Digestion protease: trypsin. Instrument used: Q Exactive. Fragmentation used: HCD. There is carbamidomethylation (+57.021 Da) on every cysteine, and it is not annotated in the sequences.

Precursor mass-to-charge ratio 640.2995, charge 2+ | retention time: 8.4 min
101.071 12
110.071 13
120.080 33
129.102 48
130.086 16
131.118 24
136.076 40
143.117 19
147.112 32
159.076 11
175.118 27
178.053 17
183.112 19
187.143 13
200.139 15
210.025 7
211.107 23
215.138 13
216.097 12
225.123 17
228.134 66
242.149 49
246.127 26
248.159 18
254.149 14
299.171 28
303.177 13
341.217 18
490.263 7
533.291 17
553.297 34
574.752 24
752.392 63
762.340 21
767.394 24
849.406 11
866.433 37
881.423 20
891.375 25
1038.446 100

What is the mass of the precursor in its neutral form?
It is 1278.584 Da, since (m/z − 1.00728) × 2 gives that value.

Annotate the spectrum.
y1 175.118, y2 303.177, y6 762.340, y7 891.375, y8 1038.446, b2 242.149, y9-H2O++ 574.752, b2-NH3 225.123, imm(Q) 101.071, imm(F) 120.080

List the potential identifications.
#1 IQFENSEEQR (99%)

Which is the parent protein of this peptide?
C2H2-type zinc finger-containing protein (DDB_G0290029, Q54GN9, Dictyostelium discoideum), residues 17 to 26.

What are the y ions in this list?
y1, y2, y6, y7 and y8.

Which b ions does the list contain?
b2.

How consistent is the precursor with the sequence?
Referenced to the computed m/z of 640.2993, the error is +0.3 ppm.